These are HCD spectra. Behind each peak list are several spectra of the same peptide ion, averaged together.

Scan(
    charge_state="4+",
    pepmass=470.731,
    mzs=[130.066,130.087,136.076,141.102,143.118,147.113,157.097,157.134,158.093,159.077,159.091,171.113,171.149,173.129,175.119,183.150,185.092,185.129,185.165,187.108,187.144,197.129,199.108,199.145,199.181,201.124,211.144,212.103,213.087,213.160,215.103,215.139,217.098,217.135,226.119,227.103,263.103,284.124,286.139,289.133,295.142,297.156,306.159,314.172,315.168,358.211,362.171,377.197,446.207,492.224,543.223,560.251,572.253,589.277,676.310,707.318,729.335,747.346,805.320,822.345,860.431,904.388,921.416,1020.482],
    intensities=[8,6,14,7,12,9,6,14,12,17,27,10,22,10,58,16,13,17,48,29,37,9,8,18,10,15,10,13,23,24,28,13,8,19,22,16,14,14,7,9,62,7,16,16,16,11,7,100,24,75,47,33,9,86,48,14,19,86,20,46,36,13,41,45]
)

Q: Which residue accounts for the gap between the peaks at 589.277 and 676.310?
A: Gap: 87.033 | Match: serine (S) | Residue mass: 87.032

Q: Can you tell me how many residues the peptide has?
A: Residues: 17.

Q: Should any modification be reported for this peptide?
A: Negative.

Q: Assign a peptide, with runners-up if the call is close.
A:
* KGEMNFDVVIASPDAMR	confident

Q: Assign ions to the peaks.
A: y1 = 175.119, y2 = 306.159, y3 = 377.197, y4 = 492.224, y5 = 589.277, y5 2+ = 295.142, y6 = 676.310, y7 = 747.346, y8 = 860.431, b3 = 315.168, b4 = 446.207, b5 = 560.251, b6 = 707.318, b7 = 822.345, b8 = 921.416, b9 = 1020.482, y2-NH3 = 289.133, y5-NH3 = 572.253, y5-H2O 2+ = 286.139, y7-H2O = 729.335, b3-H2O = 297.156, b5-NH3 = 543.223, b7-NH3 = 805.320, b8-NH3 = 904.388, internal SP-CO = 157.097, internal IA-CO = 157.134, internal AS = 159.077, internal VV-CO = 171.149, internal SP = 185.092, internal IA = 185.129, internal VI-CO = 185.165, internal DV-CO = 187.108, internal VV = 199.145, internal PD = 213.087, internal VI = 213.160, internal DV = 215.103, internal FD = 263.103, internal PDA = 284.124, internal DVV = 314.172, internal FDV = 362.171

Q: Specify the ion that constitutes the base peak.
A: That's y3 at m/z 377.197, in other words the last 3 residues (AMR), charge 1+.